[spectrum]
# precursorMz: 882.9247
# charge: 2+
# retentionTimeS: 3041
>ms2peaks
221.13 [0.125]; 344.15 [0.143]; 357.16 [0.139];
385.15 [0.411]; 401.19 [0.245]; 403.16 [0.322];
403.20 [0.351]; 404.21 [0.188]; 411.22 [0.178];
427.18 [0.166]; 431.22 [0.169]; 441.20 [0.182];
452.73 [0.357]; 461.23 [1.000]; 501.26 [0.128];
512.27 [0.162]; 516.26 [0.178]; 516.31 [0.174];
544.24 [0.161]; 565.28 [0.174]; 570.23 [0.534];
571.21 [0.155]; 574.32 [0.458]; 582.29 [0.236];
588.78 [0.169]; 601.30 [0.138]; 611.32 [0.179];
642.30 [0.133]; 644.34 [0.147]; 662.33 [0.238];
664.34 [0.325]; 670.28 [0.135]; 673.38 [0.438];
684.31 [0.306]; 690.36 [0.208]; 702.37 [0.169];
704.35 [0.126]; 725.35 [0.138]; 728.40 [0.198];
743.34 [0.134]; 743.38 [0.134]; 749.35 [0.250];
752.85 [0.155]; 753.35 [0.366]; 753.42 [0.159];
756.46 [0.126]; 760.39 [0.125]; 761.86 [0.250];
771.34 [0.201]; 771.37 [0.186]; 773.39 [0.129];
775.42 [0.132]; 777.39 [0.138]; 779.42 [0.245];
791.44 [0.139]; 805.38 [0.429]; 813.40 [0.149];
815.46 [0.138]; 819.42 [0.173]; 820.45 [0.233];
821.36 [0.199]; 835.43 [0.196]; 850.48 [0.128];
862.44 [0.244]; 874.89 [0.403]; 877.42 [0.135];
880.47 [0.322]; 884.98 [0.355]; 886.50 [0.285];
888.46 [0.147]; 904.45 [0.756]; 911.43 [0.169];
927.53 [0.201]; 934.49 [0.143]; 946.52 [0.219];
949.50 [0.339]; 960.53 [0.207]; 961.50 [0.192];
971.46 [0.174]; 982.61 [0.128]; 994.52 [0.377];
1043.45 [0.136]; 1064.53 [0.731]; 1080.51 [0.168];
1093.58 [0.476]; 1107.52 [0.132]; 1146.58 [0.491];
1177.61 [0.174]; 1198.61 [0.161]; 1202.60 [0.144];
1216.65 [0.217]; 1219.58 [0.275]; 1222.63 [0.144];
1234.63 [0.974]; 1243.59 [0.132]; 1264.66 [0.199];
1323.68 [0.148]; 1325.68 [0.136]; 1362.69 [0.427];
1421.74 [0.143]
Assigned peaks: y3 +QEK 404.21, y4 +G 461.23, y5 +I 574.32, y6 +V 673.38, y7 +F 820.45, y8 +E 949.50, y9 +D 1064.53, y10 +L 1177.61, y11 +G 1234.63, y12 +Q 1362.69, y13++ +C[+57.0215] 761.86, b3 +EIC[+57.0215] 403.16, y13-H2O++ 752.85, y13-NH3++ 753.35, b3-H2O 385.15, b5-H2O 570.23, b5-NH3 571.21
Putative IDs:
- EIC[+57.0215]QGLDEFVIGQEK, probability 0.99
Mods: carbamidomethylation on C3
Mass error: -2.9 ppm
Intensity explained: 30%
Bond coverage: 11 of 14
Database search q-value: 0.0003

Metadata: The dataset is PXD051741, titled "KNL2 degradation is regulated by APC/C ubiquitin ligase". The origin of the sample is Arabidopsis thaliana. Sample conditions: extract: IgG bead affinity purification, in-gel tryptic digest. The enzyme used for digestion was trypsin. Run on maXis.